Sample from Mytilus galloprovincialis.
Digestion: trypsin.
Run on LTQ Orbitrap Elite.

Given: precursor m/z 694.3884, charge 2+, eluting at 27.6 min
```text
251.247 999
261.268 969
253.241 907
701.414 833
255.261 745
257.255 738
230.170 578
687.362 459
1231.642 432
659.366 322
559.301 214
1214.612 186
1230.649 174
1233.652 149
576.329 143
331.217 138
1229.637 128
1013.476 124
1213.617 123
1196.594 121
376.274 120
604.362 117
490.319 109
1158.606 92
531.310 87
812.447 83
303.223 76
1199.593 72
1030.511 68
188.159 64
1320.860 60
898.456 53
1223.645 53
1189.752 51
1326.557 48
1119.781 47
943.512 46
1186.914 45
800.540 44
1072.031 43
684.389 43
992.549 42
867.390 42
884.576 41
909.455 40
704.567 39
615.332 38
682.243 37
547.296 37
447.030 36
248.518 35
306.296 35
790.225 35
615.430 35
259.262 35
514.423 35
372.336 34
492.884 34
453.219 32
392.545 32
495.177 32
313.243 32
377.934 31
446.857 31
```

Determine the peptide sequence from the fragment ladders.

A neutral mass of 1386.762 Da follows from the precursor at m/z 694.3884 with charge 2+.

Series: y; read from: C-terminus; start: water plus a proton (19.018):
y1 376.274: +357.256 = K(+229.16)
y2 490.319: +114.045 = N
y3 604.362: +114.043 = N
y4 701.414: +97.052 = P
y6 943.512: +242.098 = a mass that would fit N + Q
From the last y ion to the whole peptide (MH+): 444.26 = a mass that would fit N + T, or Q + S, after taking off the terminal +229.16

In the b series, reading runs from the N-terminus and begins at a proton (1.007):
b1 331.217: +330.210 = T with the terminal +229.16
b3 559.301: +228.084 = a mass that would fit M + P, or N + N
b4 687.362: +128.061 = Q
b6 898.456: +211.094 = a mass that would fit N + P
Spacing between the final b ion and MH+ minus water: 471.30 = a mass that would fit K(+229.16) + N

Between the cleavages of b 331.217 and y 943.512, by the precursor mass: 114.05 = N
Between the cleavages of b 559.301 and y 943.512, by the precursor mass: 114.04 = N

Peptide match (tmt)-TNNQPNNK(tmt); calc. mass 1386.762 Da.

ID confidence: confident
Labelled peaks: 701.414 y4, 230.170 tag ion, 687.362 b4, 659.366 a4, 559.301 b3, 331.217 b1, 376.274 y1, 604.362 y3, 490.319 y2, 531.310 a3, 812.447 y5-NH3, 303.223 a1, 898.456 b6, 943.512 y6, 684.389 y4-NH3